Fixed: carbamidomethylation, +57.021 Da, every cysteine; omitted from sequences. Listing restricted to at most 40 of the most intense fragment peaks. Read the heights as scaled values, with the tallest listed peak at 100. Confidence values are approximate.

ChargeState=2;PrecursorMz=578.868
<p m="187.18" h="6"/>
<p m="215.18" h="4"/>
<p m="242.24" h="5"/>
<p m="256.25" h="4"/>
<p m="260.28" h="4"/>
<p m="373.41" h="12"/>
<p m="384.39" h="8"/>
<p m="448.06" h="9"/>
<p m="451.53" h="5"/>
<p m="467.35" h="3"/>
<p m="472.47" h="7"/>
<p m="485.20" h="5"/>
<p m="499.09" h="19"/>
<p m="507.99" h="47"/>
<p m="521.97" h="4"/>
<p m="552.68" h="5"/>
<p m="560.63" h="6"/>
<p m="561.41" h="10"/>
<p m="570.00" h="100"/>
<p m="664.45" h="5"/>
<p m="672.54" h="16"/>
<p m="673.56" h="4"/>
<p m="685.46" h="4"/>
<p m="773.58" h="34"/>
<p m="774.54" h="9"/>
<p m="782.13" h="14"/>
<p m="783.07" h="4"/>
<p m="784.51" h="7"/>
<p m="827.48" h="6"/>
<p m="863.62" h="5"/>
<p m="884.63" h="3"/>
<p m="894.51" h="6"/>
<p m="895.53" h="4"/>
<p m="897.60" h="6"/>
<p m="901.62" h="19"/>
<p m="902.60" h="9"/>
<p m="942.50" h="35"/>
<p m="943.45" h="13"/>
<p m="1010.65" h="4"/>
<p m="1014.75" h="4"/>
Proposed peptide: AALQTSLVILK
Confidence in the match: 99%
Chemical formula: C53H97N13O15 | Theoretical neutral mass: 1155.7227 Da | Matched intensity: 71% | Bond coverage: 8 of 10 | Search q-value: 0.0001 | Measured neutral mass: 1155.721 Da | Order taken from the database: S6-L7
What each peak is: {"260.28": "y2+ +LK", "373.41": "y3+ +I", "472.47": "y4+ +V", "672.54": "y6+ +SL", "773.58": "y7+ +T", "901.62": "y8+ +Q", "451.53": "y8++", "1014.75": "y9+ +L", "507.99": "y9++", "256.25": "b3+ +AAL", "384.39": "b4+ +Q", "485.20": "b5+ +T", "685.46": "b7+ +SL", "784.51": "b8+ +V", "897.60": "b9+ +I", "1010.65": "b10+ +L", "242.24": "y2-H2O+", "884.63": "y8-NH3+", "499.09": "y9-H2O++", "467.35": "b5-H2O+", "570.00": "precursor-H2O++", "673.56": "y6+ iso1", "774.54": "y7+ iso1", "902.60": "y8+ iso1"}

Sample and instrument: The sample is from Magallana gigas. Sample details: material: gill mitochondria; extract: phosphoprotein-enriched mitochondrial proteins. The proteins underwent trypsin digestion. Fragment m/z values are accurate only to about 0.5.